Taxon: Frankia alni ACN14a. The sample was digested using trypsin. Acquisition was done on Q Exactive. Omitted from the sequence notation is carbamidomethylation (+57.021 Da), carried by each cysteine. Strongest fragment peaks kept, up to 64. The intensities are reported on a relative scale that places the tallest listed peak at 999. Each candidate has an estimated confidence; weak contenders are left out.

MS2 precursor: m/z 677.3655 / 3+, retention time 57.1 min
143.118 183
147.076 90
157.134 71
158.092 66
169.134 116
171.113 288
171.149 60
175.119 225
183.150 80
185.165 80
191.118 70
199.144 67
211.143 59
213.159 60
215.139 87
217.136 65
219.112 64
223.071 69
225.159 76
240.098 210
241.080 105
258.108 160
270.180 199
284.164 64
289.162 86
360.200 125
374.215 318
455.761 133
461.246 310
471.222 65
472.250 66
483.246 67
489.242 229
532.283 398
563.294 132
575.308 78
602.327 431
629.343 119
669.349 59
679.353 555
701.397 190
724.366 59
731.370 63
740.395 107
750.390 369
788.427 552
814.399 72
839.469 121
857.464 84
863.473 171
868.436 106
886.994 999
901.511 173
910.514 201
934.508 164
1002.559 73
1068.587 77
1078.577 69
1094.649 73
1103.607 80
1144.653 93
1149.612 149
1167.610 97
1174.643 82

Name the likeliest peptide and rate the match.
#1 EQPLFRDPLALAFATAGGR, probability 99%

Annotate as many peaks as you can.
158.092 y1-NH3; 175.119 y1; 183.150 int. PL-CO; 191.118 int. AF-CO; 211.143 int. PL; 219.112 int. AF; 240.098 b2-H2O; 241.080 b2-NH3; 258.108 b2; 289.162 y3; 360.200 y4; 461.246 y5; 483.246 b8-H2O++; 532.283 y6; 575.308 b10-H2O++; 629.343 int. PLFRD; 679.353 y7; 750.390 y8; 863.473 y9; 868.436 b7-H2O; 886.994 y17++; 934.508 y10; 1078.577 b9-H2O; 1144.653 y12; 1149.612 b10-H2O; 1167.610 b10

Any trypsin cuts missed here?
1 skipped, after R6.

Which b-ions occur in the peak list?
b2 and b10.

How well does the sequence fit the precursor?
The calculated m/z equals 677.3654; accordingly, the error equals +0.1 ppm.

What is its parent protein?
Putative S-adenosyl-L-methionine-dependent methyltransferase FRAAL3718 (FRAAL3718, Q0RJF1), residues 31 to 49.